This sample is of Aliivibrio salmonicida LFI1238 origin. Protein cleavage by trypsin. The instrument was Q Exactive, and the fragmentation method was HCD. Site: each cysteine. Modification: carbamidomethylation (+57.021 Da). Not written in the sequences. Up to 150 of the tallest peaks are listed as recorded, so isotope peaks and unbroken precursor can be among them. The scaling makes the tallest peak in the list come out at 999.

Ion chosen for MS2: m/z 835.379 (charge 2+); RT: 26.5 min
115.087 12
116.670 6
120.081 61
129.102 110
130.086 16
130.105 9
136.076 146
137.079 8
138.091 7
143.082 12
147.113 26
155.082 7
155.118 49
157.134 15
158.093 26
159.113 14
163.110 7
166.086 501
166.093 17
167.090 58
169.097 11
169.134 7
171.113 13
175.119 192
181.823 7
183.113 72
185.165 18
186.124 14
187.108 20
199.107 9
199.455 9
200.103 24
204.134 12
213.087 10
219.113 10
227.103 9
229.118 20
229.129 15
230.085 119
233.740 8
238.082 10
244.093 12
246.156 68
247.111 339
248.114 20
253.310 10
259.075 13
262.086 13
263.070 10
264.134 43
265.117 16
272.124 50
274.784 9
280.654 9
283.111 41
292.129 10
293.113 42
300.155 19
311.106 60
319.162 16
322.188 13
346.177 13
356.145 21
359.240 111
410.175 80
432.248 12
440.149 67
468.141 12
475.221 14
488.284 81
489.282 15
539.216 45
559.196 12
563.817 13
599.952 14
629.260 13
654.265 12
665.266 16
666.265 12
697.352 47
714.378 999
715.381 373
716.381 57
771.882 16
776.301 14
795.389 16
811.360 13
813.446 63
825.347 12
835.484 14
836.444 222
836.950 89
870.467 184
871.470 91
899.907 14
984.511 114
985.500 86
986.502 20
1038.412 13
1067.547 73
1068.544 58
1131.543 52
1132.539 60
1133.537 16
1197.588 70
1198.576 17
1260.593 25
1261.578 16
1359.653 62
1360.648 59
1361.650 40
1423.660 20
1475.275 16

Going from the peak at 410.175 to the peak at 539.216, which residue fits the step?
The match is glutamate (E): gap 129.041, residue mass 129.043.

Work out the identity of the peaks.
175.119 is y1; 246.156 is y2; 359.240 is y3; 488.284 is y4; 714.378 is y6; 813.446 is y7; 870.467 is y8; 984.511 is y9; 1131.543 is y10; 1260.593 is y11; 1423.660 is y12; 247.111 is b2; 410.175 is b3; 539.216 is b4; 158.093 is y1-NH3; 229.129 is y2-NH3; 697.352 is y6-NH3; 1067.547 is y10-CH4SO; 1359.653 is y12-CH4SO; 183.113 is b2-CH4SO; 346.177 is b3-CH4SO; 475.221 is b4-CH4SO; 219.113 is a2; 199.107 is int PE-CO; 227.103 is int PE; 262.086 is int M(ox)N; 265.117 is int YE-CO; 283.111 is int M(ox)Y-CO; 293.113 is int YE; 311.106 is int M(ox)Y; 356.145 is int PEE; 440.149 is int M(ox)YE; 136.076 is immonium Y; 137.079 is immonium Y iso1; 248.114 is b2 iso1; 715.381 is y6 iso1; 716.381 is y6 iso2; 871.470 is y8 iso1; 1068.544 is y10-CH4SO iso1; 1132.539 is y10 iso1; 1133.537 is y10 iso2; 1360.648 is y12-CH4SO iso1; 1361.650 is y12-CH4SO iso2

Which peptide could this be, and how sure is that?
VM(ox)YEM(ox)NGVPEELAR, probability 99%

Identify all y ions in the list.
y1, y2, y3, y4, y6, y7, y8, y9, y10, y11 and y12.